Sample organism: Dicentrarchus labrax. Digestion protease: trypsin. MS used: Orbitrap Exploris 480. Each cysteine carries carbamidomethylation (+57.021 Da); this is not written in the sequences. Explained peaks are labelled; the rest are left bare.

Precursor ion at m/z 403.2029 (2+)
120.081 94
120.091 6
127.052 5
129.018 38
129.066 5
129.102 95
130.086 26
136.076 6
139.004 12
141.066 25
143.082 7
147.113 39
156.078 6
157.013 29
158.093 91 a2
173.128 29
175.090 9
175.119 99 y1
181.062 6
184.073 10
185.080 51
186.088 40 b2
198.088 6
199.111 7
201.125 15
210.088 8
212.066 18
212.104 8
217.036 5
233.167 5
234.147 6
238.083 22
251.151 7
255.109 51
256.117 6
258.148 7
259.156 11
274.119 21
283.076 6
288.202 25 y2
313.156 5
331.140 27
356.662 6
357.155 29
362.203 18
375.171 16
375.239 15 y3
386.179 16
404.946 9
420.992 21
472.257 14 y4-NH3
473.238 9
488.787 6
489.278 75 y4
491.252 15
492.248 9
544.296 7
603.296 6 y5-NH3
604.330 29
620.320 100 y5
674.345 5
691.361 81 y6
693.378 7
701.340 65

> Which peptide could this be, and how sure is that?
NAMNSLR
Reliability: very strong
Other possibilities: nothing close